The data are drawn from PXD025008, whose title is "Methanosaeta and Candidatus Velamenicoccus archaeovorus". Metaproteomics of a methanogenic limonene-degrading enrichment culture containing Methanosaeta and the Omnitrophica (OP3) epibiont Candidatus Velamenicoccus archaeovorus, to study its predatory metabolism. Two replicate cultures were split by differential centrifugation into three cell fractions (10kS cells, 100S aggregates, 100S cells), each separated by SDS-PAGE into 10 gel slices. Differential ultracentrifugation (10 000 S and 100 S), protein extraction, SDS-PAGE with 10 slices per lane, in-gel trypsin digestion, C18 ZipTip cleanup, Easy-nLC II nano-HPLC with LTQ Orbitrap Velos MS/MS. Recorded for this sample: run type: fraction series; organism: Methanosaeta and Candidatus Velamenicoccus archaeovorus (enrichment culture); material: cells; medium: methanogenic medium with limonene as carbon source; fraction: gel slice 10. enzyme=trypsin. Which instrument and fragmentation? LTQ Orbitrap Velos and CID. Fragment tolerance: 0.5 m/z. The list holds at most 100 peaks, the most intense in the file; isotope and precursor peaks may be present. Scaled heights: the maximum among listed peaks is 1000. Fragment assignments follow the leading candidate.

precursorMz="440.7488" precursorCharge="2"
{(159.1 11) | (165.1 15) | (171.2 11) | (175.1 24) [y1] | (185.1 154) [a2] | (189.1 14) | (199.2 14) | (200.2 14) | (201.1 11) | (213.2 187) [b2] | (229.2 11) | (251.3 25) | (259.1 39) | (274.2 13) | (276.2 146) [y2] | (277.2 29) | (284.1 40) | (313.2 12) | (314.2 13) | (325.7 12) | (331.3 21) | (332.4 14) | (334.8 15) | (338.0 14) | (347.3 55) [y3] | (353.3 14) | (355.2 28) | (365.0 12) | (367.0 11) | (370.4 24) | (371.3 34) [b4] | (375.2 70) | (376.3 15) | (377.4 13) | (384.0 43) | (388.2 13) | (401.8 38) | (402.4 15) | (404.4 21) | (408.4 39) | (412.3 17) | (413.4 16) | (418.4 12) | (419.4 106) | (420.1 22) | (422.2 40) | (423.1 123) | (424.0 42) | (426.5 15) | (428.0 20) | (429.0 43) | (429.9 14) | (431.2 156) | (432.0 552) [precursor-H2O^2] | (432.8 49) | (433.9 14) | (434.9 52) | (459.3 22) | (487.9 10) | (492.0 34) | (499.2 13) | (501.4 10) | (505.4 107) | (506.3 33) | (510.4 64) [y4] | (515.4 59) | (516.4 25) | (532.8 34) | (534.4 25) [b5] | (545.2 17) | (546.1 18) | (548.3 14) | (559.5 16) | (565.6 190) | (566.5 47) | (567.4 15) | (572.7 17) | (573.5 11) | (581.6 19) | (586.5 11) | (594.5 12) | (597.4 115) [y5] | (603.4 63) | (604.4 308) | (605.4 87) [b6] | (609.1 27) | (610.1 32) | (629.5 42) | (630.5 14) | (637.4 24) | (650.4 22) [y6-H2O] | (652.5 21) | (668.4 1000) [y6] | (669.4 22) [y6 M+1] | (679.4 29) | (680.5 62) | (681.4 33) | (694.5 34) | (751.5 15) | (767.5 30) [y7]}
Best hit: LVASYATR - 99%
Bond coverage: 7 of 7